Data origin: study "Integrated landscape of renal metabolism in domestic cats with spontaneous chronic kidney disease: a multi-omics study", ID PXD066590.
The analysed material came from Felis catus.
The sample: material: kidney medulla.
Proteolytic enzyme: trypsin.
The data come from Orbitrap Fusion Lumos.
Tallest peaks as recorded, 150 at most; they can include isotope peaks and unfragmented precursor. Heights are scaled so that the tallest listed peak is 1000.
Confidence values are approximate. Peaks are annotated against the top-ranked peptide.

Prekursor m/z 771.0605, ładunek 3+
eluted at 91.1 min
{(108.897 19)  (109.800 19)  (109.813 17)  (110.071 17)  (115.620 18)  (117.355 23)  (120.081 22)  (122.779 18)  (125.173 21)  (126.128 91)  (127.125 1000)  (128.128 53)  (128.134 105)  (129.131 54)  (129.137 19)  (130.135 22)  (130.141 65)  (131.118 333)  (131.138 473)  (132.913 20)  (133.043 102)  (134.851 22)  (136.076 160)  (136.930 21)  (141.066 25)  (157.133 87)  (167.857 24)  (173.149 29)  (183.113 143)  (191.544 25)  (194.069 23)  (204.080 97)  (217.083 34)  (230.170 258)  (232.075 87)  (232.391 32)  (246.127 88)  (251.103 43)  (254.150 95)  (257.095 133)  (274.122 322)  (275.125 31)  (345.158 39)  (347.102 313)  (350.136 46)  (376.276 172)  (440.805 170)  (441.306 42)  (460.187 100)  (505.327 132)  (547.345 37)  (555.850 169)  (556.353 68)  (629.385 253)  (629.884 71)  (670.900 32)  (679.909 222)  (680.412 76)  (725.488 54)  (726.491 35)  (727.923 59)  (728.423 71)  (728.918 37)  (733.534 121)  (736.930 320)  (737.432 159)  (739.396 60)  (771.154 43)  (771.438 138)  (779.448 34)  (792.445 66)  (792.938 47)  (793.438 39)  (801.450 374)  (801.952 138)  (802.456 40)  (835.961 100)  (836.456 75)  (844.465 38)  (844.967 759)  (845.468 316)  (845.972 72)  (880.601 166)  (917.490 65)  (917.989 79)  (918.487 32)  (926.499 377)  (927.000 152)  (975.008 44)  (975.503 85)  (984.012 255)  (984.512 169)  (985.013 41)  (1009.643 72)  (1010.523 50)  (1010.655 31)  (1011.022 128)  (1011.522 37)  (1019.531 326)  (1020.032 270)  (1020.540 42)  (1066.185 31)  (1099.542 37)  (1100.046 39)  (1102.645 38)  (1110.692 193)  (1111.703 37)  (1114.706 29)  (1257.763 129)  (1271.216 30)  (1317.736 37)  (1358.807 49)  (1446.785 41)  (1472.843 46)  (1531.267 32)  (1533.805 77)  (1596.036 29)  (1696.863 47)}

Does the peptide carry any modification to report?
Yes, carbamidomethylation on C2, a TMT 6/10/11-plex tag on K14 and a TMT 6/10/11-plex tag on K15.

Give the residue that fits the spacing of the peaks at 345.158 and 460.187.
The match is aspartate (D): gap 115.029, residue mass 115.027.

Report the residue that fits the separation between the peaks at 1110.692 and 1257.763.
Spacing 147.071 -> phenylalanine (F), residue mass 147.068.

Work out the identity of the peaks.
* 376.276 = y(1)+
* 733.534 = y(2)+
* 880.601 = y(3)+
* 440.805 = y(3)++
* 1009.643 = y(4)+
* 505.327 = y(4)++
* 1110.692 = y(5)+
* 555.850 = y(5)++
* 1257.763 = y(6)+
* 629.385 = y(6)++
* 1358.807 = y(7)+
* 679.909 = y(7)++
* 1472.843 = y(8)+
* 736.930 = y(8)++
* 801.450 = y(9)++
* 844.967 = y(10)++
* 926.499 = y(11)++
* 984.012 = y(12)++
* 1019.531 = y(13)++
* 1099.542 = y(14)++
* 274.122 = b(2)+
* 345.158 = b(3)+
* 460.187 = b(4)+
* 670.900 = y(7)-H2O++
* 727.923 = y(8)-H2O++
* 728.423 = y(8)-NH3++
* 792.445 = y(9)-H2O++
* 835.961 = y(10)-H2O++
* 917.490 = y(11)-H2O++
* 917.989 = y(11)-NH3++
* 975.008 = y(12)-H2O++
* 975.503 = y(12)-NH3++
* 1010.523 = y(13)-H2O++
* 1011.022 = y(13)-NH3++
* 246.127 = a(2)+
* 204.080 = internal-C(cam)A-CO
* 217.083 = internal-SE
* 232.075 = internal-C(cam)A
* 251.103 = internal-YS
* 347.102 = internal-C(cam)AD
* 350.136 = internal-ADY
* 120.081 = immonium F
* 133.043 = immonium C(cam)
* 136.076 = immonium Y
* 230.170 = intact tag
* 126.128 = tag reporter
* 127.125 = tag reporter
* 128.128 = tag reporter
* 128.134 = tag reporter
* 129.131 = tag reporter
* 129.137 = tag reporter
* 130.135 = tag reporter
* 130.141 = tag reporter
* 131.138 = tag reporter
* 275.125 = b(2)+ isotope
* 441.306 = y(3)++ isotope
* 556.353 = y(5)++ isotope
* 629.884 = y(6)++ isotope
* 680.412 = y(7)++ isotope
* 737.432 = y(8)++ isotope
* 801.952 = y(9)++ isotope
* 802.456 = y(9)++ 2nd isotope
* 836.456 = y(10)-H2O++ isotope
* 845.468 = y(10)++ isotope
* 845.972 = y(10)++ 2nd isotope
* 918.487 = y(11)-NH3++ isotope
* 927.000 = y(11)++ isotope
* 984.512 = y(12)++ isotope
* 985.013 = y(12)++ 2nd isotope
* 1010.655 = y(4)+ isotope
* 1011.522 = y(13)-NH3++ isotope
* 1020.032 = y(13)++ isotope
* 1020.540 = y(13)++ 2nd isotope
* 1100.046 = y(14)++ isotope
* 1111.703 = y(5)+ isotope

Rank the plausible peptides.
1. LC(cam)ADYSENTFTEFK(tmt)K(tmt) - 0.99